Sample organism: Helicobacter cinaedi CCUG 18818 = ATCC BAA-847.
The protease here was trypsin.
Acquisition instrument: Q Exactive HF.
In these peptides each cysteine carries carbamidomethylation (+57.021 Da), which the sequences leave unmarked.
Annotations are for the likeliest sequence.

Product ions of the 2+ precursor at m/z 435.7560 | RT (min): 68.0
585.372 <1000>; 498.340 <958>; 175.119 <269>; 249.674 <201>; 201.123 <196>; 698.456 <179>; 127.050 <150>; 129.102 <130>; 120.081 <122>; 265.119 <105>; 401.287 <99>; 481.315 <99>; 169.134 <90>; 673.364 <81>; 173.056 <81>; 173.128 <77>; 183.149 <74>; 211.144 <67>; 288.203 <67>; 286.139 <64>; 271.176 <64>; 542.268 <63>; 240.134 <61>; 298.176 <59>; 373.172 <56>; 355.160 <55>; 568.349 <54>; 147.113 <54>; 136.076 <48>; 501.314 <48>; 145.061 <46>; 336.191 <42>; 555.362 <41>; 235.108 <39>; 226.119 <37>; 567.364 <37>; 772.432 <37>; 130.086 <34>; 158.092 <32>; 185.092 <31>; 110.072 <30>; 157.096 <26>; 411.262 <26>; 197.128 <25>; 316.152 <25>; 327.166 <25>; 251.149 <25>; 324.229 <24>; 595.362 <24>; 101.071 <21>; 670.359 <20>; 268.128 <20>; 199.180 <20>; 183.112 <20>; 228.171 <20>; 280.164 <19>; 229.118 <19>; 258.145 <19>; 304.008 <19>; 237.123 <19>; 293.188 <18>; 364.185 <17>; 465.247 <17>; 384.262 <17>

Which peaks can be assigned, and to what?
175.119 y1 +R, 288.203 y2 +L, 401.287 y3 +L, 498.340 y4 +P, 249.674 y4++, 585.372 y5 +S, 293.188 y5++, 698.456 y6 +I, 173.056 b2 +GD, 286.139 b3 +I, 373.172 b4 +S, 158.092 y1-NH3, 271.176 y2-NH3, 384.262 y3-NH3, 481.315 y4-NH3, 567.364 y5-H2O, 568.349 y5-NH3, 268.128 b3-H2O, 355.160 b4-H2O, 145.061 a2, 258.145 a3, 157.096 internal SP-CO, 173.128 internal IS-CO, 183.112 internal IS-H2O, 183.149 internal PL-CO, 185.092 internal SP, 201.123 internal IS, 211.144 internal PL, 229.118 internal DI, 280.164 internal ISP-H2O, 298.176 internal ISP, 316.152 internal DIS, 324.229 internal PLL, 411.262 internal ISPL

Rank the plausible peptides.
#1 GDISPLLR (0.99)

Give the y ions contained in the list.
y1, y2, y3, y4, y5 and y6.

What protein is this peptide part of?
Zinc protease (HCBAA847_1215, A0AAI8MNB7), residues 389 to 396 (not unique: other genes encoding it, 1).

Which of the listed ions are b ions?
b2, b3 and b4.

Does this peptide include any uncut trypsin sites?
Missed sites: 0.